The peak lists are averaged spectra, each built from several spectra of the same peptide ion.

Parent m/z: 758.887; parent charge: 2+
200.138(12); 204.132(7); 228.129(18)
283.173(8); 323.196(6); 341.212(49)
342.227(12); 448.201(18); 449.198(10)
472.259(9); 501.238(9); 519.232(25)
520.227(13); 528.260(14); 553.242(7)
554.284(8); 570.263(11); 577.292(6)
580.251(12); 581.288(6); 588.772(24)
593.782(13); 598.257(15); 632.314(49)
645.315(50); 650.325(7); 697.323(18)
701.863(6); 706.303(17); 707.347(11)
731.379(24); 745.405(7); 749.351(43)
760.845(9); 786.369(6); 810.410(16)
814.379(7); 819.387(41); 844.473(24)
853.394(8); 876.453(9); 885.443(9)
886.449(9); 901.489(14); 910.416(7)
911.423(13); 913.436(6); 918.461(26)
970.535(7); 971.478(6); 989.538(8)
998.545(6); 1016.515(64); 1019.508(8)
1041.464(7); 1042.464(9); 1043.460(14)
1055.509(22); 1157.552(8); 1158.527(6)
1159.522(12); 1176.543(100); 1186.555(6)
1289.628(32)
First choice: NLIC[+57.0215]N[+0.9840]GLVLAEDGK
Probability: 99%
Theoretical neutral mass: 1515.7603 Da
Interpreted peaks: {"a2+": 200.138, "y2+": 204.132, "b2+": 228.129, "b3-H2O+": 323.196, "b3+": 341.212, "y4+": 448.201, "y4+ iso1": 449.198, "b4+": 501.238, "y5+": 519.232, "y5+ iso1": 520.227, "y11-NH3++": 580.251, "y11++": 588.772, "b5-H2O+": 598.257, "y6+": 632.314, "y12++": 645.315, "y13++": 701.863, "y7+": 731.379, "b7+": 786.369, "y8+": 844.473, "b8+": 885.443, "b8+ iso1": 886.449, "y9+": 901.489, "a9+": 970.535, "b9+": 998.545, "y10+": 1016.515, "y11-H2O+": 1158.527, "y11-NH3+": 1159.522, "y11+": 1176.543, "y12+": 1289.628}

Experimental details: Species of origin: Zea mays. MS/MS fragmentation: CID.